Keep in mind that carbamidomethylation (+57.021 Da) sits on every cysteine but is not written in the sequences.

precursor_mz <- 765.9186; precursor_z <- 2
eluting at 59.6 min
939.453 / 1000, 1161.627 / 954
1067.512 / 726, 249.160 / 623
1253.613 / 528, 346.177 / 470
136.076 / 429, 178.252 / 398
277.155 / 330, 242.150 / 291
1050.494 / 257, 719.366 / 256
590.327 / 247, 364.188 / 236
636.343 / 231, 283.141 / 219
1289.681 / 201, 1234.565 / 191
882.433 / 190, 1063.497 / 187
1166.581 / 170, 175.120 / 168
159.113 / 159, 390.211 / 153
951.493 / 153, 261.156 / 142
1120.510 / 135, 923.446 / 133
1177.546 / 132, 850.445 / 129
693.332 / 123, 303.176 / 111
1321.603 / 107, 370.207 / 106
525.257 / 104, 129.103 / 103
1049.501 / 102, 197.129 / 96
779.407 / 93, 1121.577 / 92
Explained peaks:
175.120  y1
303.176  y2
779.407  y6
390.211  y6²⁺
850.445  y7
951.493  y8
1161.627  y10
1289.681  y11
242.150  b2
370.207  b3
636.343  y11-H2O²⁺
136.076  imm Y
Sequences that fit: {"IQQPLTAELAYQR": 0.99}
Formula: C68H111N19O21; Precursor error: +1.6 ppm; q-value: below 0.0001; Order not shown by the fragments: I1-Q2, P4-L5, E8-Y11
Likely also present: LYSVQGYESLSQR, 2+, precursor 765.38. Ions: b2 277.155, b3 364.188, y5 590.327, y6 719.366, y7 882.433, y8 939.453, y9 1067.512, y10 1166.581, y11 1253.613

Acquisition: Origin (species): Moorella thermoacetica ATCC 39073. Experimental condition: strain: ATCC 39073. Digestion of the proteins employed trypsin. The instrument was Orbitrap Fusion Lumos, and the fragmentation method was HCD.